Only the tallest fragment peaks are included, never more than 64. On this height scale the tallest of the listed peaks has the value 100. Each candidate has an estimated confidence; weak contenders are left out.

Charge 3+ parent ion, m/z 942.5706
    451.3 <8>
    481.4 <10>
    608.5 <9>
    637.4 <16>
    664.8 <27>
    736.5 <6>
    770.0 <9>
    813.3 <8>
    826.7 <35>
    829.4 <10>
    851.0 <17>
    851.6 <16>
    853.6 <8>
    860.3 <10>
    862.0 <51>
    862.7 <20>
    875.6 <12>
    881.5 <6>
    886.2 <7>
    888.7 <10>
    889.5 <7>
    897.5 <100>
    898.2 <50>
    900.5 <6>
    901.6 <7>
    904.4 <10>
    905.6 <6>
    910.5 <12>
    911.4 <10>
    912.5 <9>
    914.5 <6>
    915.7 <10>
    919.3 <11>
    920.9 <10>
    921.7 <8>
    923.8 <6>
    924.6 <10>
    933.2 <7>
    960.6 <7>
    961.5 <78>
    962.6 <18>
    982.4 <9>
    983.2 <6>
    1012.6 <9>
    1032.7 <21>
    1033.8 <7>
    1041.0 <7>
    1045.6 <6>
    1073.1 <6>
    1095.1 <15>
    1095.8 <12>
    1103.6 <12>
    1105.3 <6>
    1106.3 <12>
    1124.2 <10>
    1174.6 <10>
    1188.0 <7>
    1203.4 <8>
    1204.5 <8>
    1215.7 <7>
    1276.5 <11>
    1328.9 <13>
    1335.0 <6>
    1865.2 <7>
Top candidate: (+304.21)-K(+304.21)DYSLLPLLAAAPQVGEK(+304.21)
Match probability: 99%
Modifications: a TMTpro tag on the N-terminus, a TMTpro tag on K1 and a TMTpro tag on K18 | Formula: C112[13C]21H220N24[15N]6O35 | Calculated mass: 2824.6884 Da | Explained intensity: 56% | Bond coverage: 12 of 17 | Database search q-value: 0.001 | From protein: Coilin (COIL, P38432) | Location: 459-476 | Measured neutral mass: 2824.690 Da | Stretches of unproven order: K1-S4, P7-L8, P13-Q14
Marked peaks: 451.3 = y1 | 481.4 = y6²⁺ | 608.5 = b5²⁺ | 637.4 = y3 | 664.8 = b6²⁺ | 736.5 = y4 | 770.0 = b8²⁺ | 826.7 = b9²⁺ | 862.0 = b10²⁺ | 862.7 = y14²⁺ | 888.7 = b11-H2O²⁺ | 897.5 = b11²⁺ | 933.2 = b12²⁺ | 961.5 = y6 | 962.6 = y6+i | 1032.7 = y7 | 1033.8 = y7+i | 1095.1 = b15²⁺ | 1103.6 = y8 | 1124.2 = b16²⁺ | 1174.6 = y9 | 1215.7 = b5 | 1328.9 = b6 | 1865.2 = b12

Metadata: Origin (species): Homo sapiens. Digest: trypsin. Which instrument and fragmentation? Orbitrap Eclipse and CID. Fragment m/z values are accurate only to about 0.5.